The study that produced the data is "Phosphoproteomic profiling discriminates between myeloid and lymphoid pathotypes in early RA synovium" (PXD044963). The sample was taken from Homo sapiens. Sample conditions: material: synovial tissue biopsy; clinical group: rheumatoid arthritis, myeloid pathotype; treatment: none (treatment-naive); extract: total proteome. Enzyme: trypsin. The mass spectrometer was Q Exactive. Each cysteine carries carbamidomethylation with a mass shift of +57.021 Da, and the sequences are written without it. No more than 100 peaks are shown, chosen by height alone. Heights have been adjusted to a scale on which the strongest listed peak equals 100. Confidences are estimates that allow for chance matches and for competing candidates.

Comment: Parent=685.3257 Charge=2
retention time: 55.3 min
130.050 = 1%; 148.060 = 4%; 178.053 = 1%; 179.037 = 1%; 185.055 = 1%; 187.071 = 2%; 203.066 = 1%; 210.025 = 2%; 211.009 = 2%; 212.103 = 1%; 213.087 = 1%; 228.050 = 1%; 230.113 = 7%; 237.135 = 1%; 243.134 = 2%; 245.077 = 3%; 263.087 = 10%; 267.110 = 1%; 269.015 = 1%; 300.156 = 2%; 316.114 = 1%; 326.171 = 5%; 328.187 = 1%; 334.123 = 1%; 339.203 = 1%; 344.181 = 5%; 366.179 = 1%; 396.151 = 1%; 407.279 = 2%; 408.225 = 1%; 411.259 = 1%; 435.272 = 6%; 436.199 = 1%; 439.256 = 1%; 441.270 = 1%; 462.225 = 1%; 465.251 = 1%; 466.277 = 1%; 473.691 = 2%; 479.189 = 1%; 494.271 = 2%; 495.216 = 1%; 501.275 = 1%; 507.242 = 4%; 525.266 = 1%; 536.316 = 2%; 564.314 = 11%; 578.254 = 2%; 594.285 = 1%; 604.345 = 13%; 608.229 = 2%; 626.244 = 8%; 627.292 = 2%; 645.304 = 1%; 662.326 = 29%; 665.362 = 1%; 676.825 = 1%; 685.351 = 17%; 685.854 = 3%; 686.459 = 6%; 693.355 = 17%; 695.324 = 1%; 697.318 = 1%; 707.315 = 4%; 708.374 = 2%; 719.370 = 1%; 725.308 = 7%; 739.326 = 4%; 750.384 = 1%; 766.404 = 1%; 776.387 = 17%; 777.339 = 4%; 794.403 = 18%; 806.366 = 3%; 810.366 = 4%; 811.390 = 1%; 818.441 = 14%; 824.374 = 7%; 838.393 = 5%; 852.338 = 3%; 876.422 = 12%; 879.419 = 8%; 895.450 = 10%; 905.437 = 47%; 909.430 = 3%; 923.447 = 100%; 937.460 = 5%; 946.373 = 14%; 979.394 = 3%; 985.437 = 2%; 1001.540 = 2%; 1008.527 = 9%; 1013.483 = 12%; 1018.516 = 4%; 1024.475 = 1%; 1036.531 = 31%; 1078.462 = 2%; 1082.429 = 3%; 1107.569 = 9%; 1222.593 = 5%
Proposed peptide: VVVHQ(deam)ETEIADE (0.99)
Modifications: deamidation on Q5; Molecular formula: C58H92N14O24; Error: -2.9 ppm; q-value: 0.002; Taxon: Homo sapiens; Neutral mass: 1368.637 Da; Order taken from the database: V1-H4
Marked peaks: 148.06: y1+; 263.09: y2+; 334.12: y3+; 435.27: b4+; 564.31: b5+; 693.36: b6+; 794.40: b7+; 923.45: b8+; 462.23: b8++; 1036.53: b9+; 1107.57: b10+; 1222.59: b11+; 130.05: y1-H2O+; 245.08: y2-H2O+; 316.11: y3-H2O+; 776.39: b7-H2O+; 905.44: b8-H2O+; 1018.52: b9-H2O+; 407.28: a4+; 536.32: a5+; 665.36: a6+; 766.40: a7+; 895.45: a8+; 187.07: internal AD; 237.14: internal VH; 243.13: internal EI; 267.11: internal HQ(deam); 300.16: internal IAD; 326.17: internal TEI-H2O; 344.18: internal TEI; 366.18: internal VHQ(deam); 396.15: internal HQ(deam)E; 495.22: internal VHQ(deam)E